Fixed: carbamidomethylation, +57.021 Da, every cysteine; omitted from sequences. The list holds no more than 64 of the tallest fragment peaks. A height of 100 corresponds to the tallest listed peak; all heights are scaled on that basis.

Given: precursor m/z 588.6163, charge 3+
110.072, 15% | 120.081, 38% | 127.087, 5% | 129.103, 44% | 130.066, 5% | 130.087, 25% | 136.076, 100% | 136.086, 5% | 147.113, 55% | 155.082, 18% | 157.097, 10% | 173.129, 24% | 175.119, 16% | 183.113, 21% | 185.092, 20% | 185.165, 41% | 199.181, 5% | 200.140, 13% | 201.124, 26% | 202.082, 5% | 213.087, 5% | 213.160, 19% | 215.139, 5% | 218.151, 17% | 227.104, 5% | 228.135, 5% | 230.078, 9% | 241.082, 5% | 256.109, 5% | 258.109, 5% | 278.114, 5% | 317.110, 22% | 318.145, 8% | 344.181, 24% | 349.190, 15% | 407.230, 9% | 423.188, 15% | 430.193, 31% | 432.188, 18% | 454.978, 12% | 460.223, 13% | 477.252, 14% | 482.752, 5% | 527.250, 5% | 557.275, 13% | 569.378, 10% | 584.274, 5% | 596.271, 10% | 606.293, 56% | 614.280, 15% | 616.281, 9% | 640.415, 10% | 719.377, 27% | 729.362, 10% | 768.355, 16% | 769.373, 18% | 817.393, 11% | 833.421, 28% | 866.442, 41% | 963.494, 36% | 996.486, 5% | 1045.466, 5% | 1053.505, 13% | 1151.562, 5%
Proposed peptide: ISNDPSPGYNIEQMAK
Confidence: very high
Matched intensity: 64%; Bonds covered: 13 of 15; Protein match: tRNA N6-adenosine threonylcarbamoyltransferase (OSGEP, Q9NPF4); Residues: 170-185; Protein's organism: Homo sapiens; Measured neutral mass: 1762.827 Da; Stretches of unproven order: I1-S2, N3-D4
Fragment assignments:
| m/z | ion |
|---|---|
| 147.113 | y1 |
| 218.151 | y2 |
| 349.190 | y3 |
| 477.252 | y4 |
| 606.293 | y5 |
| 719.377 | y6 |
| 833.421 | y7 |
| 996.486 | y8 |
| 1053.505 | y9 |
| 201.124 | b2 |
| 430.193 | b4 |
| 527.250 | b5 |
| 614.280 | b6 |
| 768.355 | b8 |
| 1045.466 | b10 |
| 129.103 | y1-H2O |
| 130.087 | y1-NH3 |
| 200.140 | y2-H2O |
| 460.223 | y4-NH3 |
| 183.113 | b2-H2O |
| 596.271 | b6-H2O |
| 173.129 | a2 |
| 127.087 | internal PG-CO |
| 155.082 | internal PG |
| 157.097 | internal PS-CO |
| 185.092 | internal PS |
| 202.082 | internal SN |
| 213.087 | internal DP |
| 228.135 | internal NI |
| 230.078 | internal ND |
| 258.109 | internal EQ |
| 278.114 | internal YN |
| 317.110 | internal SND |
| 318.145 | internal PGY |
| 432.188 | internal PGYN |
| 136.076 | imm. Y |

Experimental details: Species sampled: Homo sapiens. Sample conditions: strain: HEK293T; material: cells; method: Q Exactive, data-dependent MS/MS. The digestion used trypsin. The technique used to fragment the peptides was HCD.